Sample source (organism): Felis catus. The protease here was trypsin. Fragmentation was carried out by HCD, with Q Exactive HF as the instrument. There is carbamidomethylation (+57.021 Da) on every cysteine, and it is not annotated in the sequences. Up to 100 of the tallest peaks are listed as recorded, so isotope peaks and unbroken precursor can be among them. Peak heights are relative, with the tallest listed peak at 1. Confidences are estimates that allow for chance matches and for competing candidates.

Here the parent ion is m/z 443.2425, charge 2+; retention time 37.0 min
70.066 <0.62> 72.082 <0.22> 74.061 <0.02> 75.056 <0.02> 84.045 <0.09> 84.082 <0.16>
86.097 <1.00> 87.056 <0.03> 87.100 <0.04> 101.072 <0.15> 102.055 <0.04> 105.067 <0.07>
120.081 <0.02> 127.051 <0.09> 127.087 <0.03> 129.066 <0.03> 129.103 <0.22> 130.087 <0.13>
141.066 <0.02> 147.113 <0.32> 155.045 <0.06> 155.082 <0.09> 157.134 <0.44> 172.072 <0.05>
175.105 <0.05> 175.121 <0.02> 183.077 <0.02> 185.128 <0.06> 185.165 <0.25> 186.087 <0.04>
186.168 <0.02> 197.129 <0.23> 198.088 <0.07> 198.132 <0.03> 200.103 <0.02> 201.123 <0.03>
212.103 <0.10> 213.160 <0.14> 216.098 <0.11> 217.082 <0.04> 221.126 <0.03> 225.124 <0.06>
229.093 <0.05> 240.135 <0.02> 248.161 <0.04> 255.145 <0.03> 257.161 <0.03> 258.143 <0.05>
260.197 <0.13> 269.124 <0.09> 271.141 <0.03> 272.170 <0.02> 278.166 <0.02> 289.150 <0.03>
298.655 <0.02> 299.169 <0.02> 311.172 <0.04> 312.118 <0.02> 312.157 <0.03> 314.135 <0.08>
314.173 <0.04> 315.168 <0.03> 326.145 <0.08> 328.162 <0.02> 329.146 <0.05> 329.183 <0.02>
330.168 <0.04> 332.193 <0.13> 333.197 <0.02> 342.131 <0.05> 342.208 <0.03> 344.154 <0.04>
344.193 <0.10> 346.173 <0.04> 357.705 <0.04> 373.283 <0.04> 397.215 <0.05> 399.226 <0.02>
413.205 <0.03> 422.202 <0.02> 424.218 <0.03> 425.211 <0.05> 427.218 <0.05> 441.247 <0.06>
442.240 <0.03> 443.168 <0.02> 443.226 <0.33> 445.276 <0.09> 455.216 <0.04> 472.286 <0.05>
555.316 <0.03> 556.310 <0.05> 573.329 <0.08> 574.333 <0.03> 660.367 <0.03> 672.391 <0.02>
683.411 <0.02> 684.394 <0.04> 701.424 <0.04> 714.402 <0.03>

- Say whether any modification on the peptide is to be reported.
  The answer is no.

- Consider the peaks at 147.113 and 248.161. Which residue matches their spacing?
  The peaks are 101.048 apart, matching threonine (T) with residue mass 101.048.

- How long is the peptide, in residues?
  Residue count: 9.

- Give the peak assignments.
  y1 = 147.113, y2 = 248.161, y7²⁺ = 357.705, b2 = 172.072, b3 = 269.124, b4 = 326.145, y1-H2O = 129.103, y1-NH3 = 130.087, y4-H2O = 445.276, b2-NH3 = 155.045, a1 = 87.056, internal-GPG = 212.103, imm P = 70.066, imm T = 74.061, imm K-NH3 = 84.082

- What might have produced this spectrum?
    NGPGPSKTK [98%]

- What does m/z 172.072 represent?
  The ion b2 accounts for m/z 172.072: the first 2 residues (NG), charge 1+.

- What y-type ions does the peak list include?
  y1, y2 and y7.

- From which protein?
  Fibronectin (FN1, A0ABI7ZUC0), residues 1671 to 1679.